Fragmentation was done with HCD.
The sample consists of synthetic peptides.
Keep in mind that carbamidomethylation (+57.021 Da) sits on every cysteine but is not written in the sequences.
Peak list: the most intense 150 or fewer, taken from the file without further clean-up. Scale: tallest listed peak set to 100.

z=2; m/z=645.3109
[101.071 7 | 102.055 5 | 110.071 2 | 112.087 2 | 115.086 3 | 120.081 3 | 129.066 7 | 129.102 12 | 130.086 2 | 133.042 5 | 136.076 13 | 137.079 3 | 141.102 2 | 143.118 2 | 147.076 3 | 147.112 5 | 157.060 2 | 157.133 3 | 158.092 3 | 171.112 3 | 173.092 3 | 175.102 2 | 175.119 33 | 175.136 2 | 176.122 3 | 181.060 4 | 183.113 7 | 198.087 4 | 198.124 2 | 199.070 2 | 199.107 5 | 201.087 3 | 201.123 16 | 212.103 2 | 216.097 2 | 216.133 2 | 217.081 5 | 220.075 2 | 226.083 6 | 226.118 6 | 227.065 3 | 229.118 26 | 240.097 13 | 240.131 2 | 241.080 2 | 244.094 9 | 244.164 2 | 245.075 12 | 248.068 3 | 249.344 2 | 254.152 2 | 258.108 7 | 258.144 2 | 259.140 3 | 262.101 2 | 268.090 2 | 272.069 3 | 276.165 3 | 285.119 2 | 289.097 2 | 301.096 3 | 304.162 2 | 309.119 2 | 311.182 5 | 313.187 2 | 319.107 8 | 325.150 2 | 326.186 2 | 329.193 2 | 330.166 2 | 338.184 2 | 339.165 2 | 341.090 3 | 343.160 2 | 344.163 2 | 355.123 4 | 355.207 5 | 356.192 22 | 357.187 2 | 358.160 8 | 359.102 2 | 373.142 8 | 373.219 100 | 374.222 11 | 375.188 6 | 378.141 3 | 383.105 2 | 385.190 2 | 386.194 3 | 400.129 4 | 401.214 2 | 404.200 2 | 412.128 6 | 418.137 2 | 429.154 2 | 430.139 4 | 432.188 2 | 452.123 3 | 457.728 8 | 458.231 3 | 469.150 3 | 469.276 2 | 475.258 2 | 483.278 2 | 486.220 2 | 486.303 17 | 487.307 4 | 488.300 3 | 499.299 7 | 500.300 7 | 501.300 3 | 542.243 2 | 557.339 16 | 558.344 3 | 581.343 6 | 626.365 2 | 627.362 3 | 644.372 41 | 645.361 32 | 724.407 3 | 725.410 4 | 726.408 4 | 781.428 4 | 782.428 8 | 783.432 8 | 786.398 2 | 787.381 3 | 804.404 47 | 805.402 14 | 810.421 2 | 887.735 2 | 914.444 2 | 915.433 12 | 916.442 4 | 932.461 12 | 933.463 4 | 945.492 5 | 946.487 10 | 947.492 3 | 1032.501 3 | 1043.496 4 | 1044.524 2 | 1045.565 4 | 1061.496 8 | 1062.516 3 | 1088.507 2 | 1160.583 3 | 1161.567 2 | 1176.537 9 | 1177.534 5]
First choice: LDEQCSAIPTR [0.99]
Mods: only the fixed ones
Elemental formula: C52H88N16O20S
Theoretical neutral mass: 1288.6082 Da
Share of listed intensity explained: 57%
Bond coverage: 9 of 10
Neutral mass: 1288.607 Da
Order not shown by the fragments: C5-S6
Annotated peaks: 101.07 [imm(Q)] | 102.06 [imm(E)] | 112.09 [imm(R-NH3)] | 133.04 [imm(C(cam))] | 158.09 [y1-NH3] | 171.11 [int(PT-CO)] | 175.12 [y1] | 176.12 [y1 isotope] | 199.11 [int(PT)] | 201.12 [a2] | 217.08 [int(DE-CO)] | 220.08 [int(CS-CO)] | 227.07 [int(DE-H2O)] | 229.12 [b2] | 240.10 [int(EQ-H2O)] | 245.08 [int(DE)] | 248.07 [int(CS)] | 258.11 [int(EQ)] | 259.14 [y2-NH3] | 276.17 [y2] | 289.10 [int(QC)] | 301.10 [int(CSA-H2O)] | 319.11 [int(CSA)] | 330.17 [a3] | 355.21 [y3-H2O] | 356.19 [y3-NH3] | 358.16 [b3] | 373.22 [y3] | 374.22 [y3 isotope] | 400.13 [int(EQC-H2O)] | 418.14 [int(EQC)] | 432.19 [int(CSAI)] | 457.73 [y8-H2O 2+] | 458.23 [y8-H2O 2+ isotope] | 469.28 [y4-NH3] | 486.22 [b4] | 486.30 [y4] | 487.31 [y4 isotope] | 557.34 [y5] | 558.34 [y5 isotope] | 626.37 [y6-H2O] | 786.40 [y7-H2O] | 787.38 [y7-NH3] | 804.40 [y7] | 805.40 [y7 isotope] | 914.44 [y8-H2O] | 915.43 [y8-NH3] | 916.44 [y8-NH3 isotope] | 932.46 [y8] | 933.46 [y8 isotope] | 1043.50 [y9-H2O] | 1061.50 [y9] | 1176.54 [y10] | 1177.53 [y10 isotope]